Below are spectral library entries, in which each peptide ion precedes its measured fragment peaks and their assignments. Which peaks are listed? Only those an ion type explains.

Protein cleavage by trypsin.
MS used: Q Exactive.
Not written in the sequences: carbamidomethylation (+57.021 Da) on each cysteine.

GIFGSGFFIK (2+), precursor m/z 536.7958
* 120.081 (1.000) <imm F>
* 129.102 (0.073) <y1-H2O+>
* 130.086 (0.051) <y1-NH3+>
* 143.118 (0.517) <a2+>
* 147.113 (0.100) <y1+>
* 171.113 (0.072) <b2+>
* 177.102 (0.026) <internal-FG-CO>
* 205.097 (0.042) <internal-FG>
* 233.166 (0.073) <internal-IF-CO>
* 260.198 (0.082) <y2+>
* 261.161 (0.012) <internal-IF>
* 274.120 (0.022) <internal-FGS-H2O>
* 292.130 (0.034) <internal-FGS>
* 295.143 (0.015) <internal-FF>
* 349.149 (0.032) <internal-FGSG>
* 407.266 (0.067) <y3+>
* 554.335 (0.018) <y4+>
* 611.352 (0.025) <y5+>
* 698.383 (0.034) <y6+>
* 755.411 (0.153) <y7+>
* 902.473 (0.042) <y8+>
Match probability: 0.99

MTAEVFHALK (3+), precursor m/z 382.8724
* 102.056 (0.320) <imm E>
* 104.054 (1.000) <imm M>
* 110.072 (0.842) <imm H>
* 120.081 (0.392) <imm F>
* 129.103 (0.236) <y1-H2O+>
* 130.087 (0.357) <y1-NH3+>
* 147.113 (0.376) <y1+>
* 205.101 (0.224) <a2+>
* 215.085 (0.061) <b2-H2O+>
* 233.095 (0.074) <b2+>
* 260.197 (0.096) <y2+>
* 302.134 (0.110) <internal-TAE>
* 308.184 (0.043) <y5++>
* 322.188 (0.140) <internal-HAL>
* 331.235 (0.322) <y3+>
* 356.173 (0.512) <internal-FHA>
* 357.719 (0.048) <y6++>
* 450.286 (0.032) <y4-H2O+>
* 455.242 (0.237) <internal-VFHA>
* 468.296 (0.336) <y4+>
* 513.249 (0.121) <internal-EVFH>
* 615.363 (0.431) <y5+>
* 714.434 (0.255) <y6+>
* 825.459 (0.210) <y7-H2O+>
* 843.480 (0.222) <y7+>
Match probability: 0.99

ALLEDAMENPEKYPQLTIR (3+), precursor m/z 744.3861
* 102.056 (0.022) <imm E>
* 104.053 (0.109) <imm M>
* 136.076 (0.072) <imm Y>
* 157.134 (0.741) <a2+>
* 175.090 (0.018) <internal-AM-CO>
* 175.119 (0.105) <y1+>
* 185.129 (0.531) <b2+>
* 187.072 (0.020) <internal-DA>
* 199.107 (0.040) <internal-PE-CO>
* 199.181 (0.060) <internal-LL-CO>
* 203.085 (0.017) <internal-AM>
* 215.139 (0.151) <internal-LT>
* 226.118 (0.030) <internal-PQ>
* 227.103 (0.078) <internal-PE>
* 227.175 (0.020) <internal-LL>
* 243.134 (0.088) <internal-LE>
* 244.093 (0.015) <internal-EN>
* 245.077 (0.040) <internal-ED>
* 261.090 (0.066) <internal-ME>
* 298.103 (0.018) <internal-EDA-H2O>
* 298.214 (0.049) <b3+>
* 316.113 (0.106) <internal-EDA>
* 318.112 (0.059) <internal-DAM>
* 339.202 (0.016) <internal-PQL>
* 355.198 (0.132) <internal-PEK>
* 358.162 (0.094) <internal-LED>
* 375.134 (0.026) <internal-MEN>
* 389.252 (0.027) <y3+>
* 429.200 (0.036) <internal-LEDA>
* 447.155 (0.045) <internal-EDAM>
* 502.333 (0.038) <y4+>
* 518.259 (0.025) <internal-PEKY>
* 630.389 (0.023) <y5+>
* 710.427 (0.035) <y6-NH3+>
* 727.446 (0.884) <y6+>
* 890.511 (0.391) <y7+>
* 958.451 (0.017) <y16-H2O++>
* 958.967 (0.016) <y16-NH3++>
* 967.461 (0.111) <y16++>
* 1018.602 (0.242) <y8+>
* 1147.636 (0.098) <y9+>
* 1244.704 (1.000) <y10+>
* 1358.748 (0.197) <y11+>
* 1487.766 (0.094) <y12+>
* 1689.850 (0.165) <y14+>
* 1804.879 (0.173) <y15+>
* 2047.004 (0.137) <y17+>
Match probability: 0.99